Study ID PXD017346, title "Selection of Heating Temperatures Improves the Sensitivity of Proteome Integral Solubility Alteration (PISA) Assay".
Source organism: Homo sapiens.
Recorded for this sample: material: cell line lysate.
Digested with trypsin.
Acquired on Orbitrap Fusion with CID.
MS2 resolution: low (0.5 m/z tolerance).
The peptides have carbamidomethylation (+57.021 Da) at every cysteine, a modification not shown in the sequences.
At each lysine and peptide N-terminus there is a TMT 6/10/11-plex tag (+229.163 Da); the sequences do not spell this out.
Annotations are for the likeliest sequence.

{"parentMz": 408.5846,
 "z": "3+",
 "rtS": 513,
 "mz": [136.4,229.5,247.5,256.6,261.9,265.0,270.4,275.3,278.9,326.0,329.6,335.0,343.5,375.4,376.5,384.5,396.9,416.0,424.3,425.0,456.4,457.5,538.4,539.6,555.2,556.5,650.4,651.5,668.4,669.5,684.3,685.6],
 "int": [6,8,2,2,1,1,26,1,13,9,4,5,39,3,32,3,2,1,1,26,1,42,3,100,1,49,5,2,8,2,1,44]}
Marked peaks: [(539.6, "y2"), (668.4, "y3"), (384.5, "y4 2+"), (457.5, "b3"), (229.5, "b3 2+"), (556.5, "b4"), (278.9, "b4 2+"), (685.6, "b5"), (343.5, "b5 2+"), (326.0, "y3-H2O 2+"), (375.4, "y4-H2O 2+"), (425.0, "y5-H2O 2+"), (538.4, "b4-H2O"), (136.4, "Imm-Y"), (669.5, "y3 iso1")]
Suggested sequence: GAVVEKY, good
Modified residues: only the fixed ones
Chemical formula: C51[13C]8H96N10[15N]2O15
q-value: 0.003
Species: Homo sapiens
Residues the ladder does not order: G1-V3, K6-Y7